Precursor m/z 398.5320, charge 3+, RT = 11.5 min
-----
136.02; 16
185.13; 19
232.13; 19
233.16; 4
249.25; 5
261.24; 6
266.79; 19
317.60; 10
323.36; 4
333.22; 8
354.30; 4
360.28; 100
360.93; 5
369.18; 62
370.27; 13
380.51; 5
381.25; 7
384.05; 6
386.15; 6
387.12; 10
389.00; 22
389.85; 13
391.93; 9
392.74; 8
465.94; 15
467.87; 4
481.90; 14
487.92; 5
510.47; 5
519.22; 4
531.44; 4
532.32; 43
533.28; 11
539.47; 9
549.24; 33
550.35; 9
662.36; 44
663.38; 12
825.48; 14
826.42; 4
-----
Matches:
1. DRGGYLYHGR	confident
Molecular formula: C52H76N18O15 | Precursor mass error: +0.3 ppm | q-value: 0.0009 | From protein: Large ribosomal subunit protein uL18 (rplR, P46899) | Neutral mass: 1192.574 Da | Termini: one end was not made by the enzyme | Order not shown by the fragments: R2-G4
Annotated peaks: 136.02 imm. Y | 185.13 y3^2+ | 232.13 y2 | 266.79 y4^2+ or b5-NH3^2+ | 360.28 y9^3+ | 369.18 y3 | 370.27 y3 isotope | 386.15 b4 | 481.90 b8^2+ | 510.47 b9^2+ | 532.32 y4 | 533.28 y4 isotope | 549.24 b5 | 550.35 b5 isotope | 662.36 b6 | 663.38 b6 isotope | 825.48 b7 | 826.42 b7 isotope

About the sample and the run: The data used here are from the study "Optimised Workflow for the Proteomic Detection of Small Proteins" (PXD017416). The sample derives from Bacillus subtilis subsp. subtilis str. 168. The sample: strain: 168 trp+; material: cells (intracellular proteins); extract: Lys-C digest; method: LTQ Orbitrap Elite, CID. The method of fragmentation was CID. Fragments were measured at unit resolution, so match them within 0.5 m/z.